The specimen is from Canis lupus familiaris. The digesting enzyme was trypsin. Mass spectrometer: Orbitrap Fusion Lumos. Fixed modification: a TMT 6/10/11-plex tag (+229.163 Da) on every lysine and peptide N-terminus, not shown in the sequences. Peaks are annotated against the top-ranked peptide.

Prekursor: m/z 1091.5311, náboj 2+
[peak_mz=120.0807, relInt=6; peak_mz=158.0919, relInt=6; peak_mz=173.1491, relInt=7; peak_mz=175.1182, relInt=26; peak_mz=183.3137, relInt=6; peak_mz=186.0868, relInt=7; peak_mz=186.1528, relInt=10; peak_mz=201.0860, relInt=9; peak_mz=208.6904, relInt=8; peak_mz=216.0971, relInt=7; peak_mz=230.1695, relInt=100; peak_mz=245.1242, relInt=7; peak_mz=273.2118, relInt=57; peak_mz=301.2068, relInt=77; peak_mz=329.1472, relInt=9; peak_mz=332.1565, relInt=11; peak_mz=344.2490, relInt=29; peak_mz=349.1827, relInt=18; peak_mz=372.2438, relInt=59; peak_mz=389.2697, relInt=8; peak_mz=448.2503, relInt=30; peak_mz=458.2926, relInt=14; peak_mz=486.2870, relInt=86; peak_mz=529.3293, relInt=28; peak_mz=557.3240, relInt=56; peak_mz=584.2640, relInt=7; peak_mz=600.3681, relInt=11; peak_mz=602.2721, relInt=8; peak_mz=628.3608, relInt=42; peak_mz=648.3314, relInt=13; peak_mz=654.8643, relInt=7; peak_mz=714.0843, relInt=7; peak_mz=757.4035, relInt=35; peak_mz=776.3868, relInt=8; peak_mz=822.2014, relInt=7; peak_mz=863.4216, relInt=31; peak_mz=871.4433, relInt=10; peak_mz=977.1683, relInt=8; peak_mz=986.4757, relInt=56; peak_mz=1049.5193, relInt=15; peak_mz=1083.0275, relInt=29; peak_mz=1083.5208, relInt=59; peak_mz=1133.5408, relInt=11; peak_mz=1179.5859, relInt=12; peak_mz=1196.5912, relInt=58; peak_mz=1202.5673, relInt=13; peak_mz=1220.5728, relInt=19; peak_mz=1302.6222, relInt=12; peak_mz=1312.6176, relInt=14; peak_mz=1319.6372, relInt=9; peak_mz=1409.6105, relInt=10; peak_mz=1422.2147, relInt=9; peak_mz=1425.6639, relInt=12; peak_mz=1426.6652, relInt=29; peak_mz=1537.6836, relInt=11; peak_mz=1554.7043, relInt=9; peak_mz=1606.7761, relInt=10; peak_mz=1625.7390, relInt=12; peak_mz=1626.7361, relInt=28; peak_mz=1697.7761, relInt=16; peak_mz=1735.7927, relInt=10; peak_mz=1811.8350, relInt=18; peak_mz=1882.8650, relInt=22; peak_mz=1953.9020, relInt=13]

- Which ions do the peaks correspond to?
  120.0807 → immonium F
158.0919 → y1-NH3
175.1182 → y1
186.0868 → internal-AN
201.0860 → internal-AE
216.0971 → internal-SQ
230.1695 → whole tag
245.1242 → y2-NH3
273.2118 → a1
301.2068 → b1
329.1472 → internal-QAE
332.1565 → y3-NH3
344.2490 → a2
349.1827 → y3
372.2438 → b2
448.2503 → y4
458.2926 → a3
486.2870 → b3
529.3293 → a4
557.3240 → b4
600.3681 → a5
628.3608 → b5
648.3314 → y6
757.4035 → b6
776.3868 → y7
863.4216 → y8
871.4433 → b7
986.4757 → b8
1049.5193 → y10
1083.0275 → parent-NH3(2+)
1083.5208 → parent-NH3(2+)+i
1133.5408 → b9
1196.5912 → y11
1202.5673 → b10-H2O
1220.5728 → b10
1302.6222 → b11-NH3
1319.6372 → b11
1425.6639 → y13
1537.6836 → y14-NH3
1554.7043 → y14
1625.7390 → y15

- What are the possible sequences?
  1. AANAAENDFSVSQAEVSSR, secure